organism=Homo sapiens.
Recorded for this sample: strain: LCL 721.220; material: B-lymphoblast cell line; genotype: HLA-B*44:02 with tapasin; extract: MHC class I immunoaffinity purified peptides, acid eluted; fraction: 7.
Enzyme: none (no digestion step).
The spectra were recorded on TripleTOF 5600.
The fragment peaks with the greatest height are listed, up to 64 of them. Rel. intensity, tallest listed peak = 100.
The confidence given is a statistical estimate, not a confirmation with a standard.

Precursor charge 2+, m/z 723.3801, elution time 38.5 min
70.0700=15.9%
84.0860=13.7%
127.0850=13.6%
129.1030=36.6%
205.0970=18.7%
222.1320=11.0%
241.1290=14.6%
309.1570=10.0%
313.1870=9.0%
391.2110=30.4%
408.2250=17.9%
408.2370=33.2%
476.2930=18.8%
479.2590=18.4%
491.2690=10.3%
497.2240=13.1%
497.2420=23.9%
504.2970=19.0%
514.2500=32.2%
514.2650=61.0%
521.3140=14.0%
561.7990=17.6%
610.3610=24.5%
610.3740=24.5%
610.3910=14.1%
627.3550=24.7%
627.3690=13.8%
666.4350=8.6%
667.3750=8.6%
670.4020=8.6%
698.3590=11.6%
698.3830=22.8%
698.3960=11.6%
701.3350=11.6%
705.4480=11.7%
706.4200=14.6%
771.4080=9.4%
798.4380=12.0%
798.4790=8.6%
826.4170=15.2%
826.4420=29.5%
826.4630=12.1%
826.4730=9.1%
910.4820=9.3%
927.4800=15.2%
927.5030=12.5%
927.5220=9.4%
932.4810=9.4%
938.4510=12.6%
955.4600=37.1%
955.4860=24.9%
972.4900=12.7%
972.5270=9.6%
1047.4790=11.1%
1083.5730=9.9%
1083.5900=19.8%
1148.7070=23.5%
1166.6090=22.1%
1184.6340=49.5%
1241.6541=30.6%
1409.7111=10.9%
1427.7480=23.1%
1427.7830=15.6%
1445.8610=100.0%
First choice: RELDLAQEKTGW, 99%
PTMs: none; Error: +10.1 ppm; Intensity explained: 29%; Cleavages seen: 8 of 11; Organism: Homo sapiens; Stretches of unproven order: R1-D4
Fragment matches: 205.0970 = y1+; 491.2690 = y4+; 932.4810 = y8+; 514.2650 = b4+; 627.3550 = b5+; 698.3830 = b6+; 826.4420 = b7+; 955.4860 = b8+; 1083.5730 = b9+; 1184.6340 = b10+; 1241.6541 = b11+; 497.2420 = b4-NH3+; 938.4510 = b8-NH3+; 1166.6090 = b10-H2O+; 313.1870 = internal LAQ